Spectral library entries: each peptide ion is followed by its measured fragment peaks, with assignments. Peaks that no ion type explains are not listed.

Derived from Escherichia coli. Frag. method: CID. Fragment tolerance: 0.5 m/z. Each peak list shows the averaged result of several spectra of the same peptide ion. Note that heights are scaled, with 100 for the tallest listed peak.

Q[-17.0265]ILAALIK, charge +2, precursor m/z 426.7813
197.1,3 <a2>
260.2,8 <y2>
314.7,13 <y6^2>
338.2,46 <b3>
373.3,62 <y3>
374.3,3 <y3+i>
391.2,4 <b4-18>
444.3,53 <y4>
445.4,6 <y4+i>
480.2,100 <b5>
481.4,8 <b5+i>
515.3,23 <y5>
516.2,7 <y5+i>
593.3,24 <b6>
594.4,4 <b6+i>
628.4,12 <y6>
706.4,13 <b7>
707.4,4 <b7+i>
Conf.: secure, 99%

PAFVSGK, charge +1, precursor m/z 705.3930
291.3,92 <y3>
316.2,86 <b3>
390.2,60 <y4>
391.2,11 <y4+i>
415.2,78 <b4>
484.2,36 <b5-18>
502.3,98 <b5>
537.3,100 <y5>
541.2,42 <b6-18>
559.2,48 <b6>
608.3,18 <y6>
Conf.: secure, 99%